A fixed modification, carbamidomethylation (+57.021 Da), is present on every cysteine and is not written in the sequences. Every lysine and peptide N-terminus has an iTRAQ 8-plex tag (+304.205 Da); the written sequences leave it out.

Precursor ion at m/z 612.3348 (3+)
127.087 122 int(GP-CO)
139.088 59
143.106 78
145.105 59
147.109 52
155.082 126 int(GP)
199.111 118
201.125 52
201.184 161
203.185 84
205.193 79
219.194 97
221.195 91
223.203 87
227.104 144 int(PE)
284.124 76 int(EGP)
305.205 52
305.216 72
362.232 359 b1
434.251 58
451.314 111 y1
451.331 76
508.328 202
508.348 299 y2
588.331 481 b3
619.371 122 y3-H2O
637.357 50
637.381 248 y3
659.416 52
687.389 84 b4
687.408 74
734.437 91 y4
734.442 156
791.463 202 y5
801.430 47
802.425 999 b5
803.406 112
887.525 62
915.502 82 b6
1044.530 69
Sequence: GPEVDIEGPEGK (prob. 99%)
Modified residues: only the fixed ones
Elemental formula: C66[13C]14H131N19[15N]2O27
Precursor mass error: -5.9 ppm
Explained intensity: 63%
Cleavages seen: 10 of 11
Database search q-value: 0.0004
From protein: AHNAK nucleoprotein (AHNAK, A0ABI8ARF9)
Taxon: Felis catus
Precursor neutral mass: 1833.983 Da

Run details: The sample was sourced from Felis catus. The sample: time: 7 days post-infection. Protease used: trypsin. MS used: TripleTOF 5600.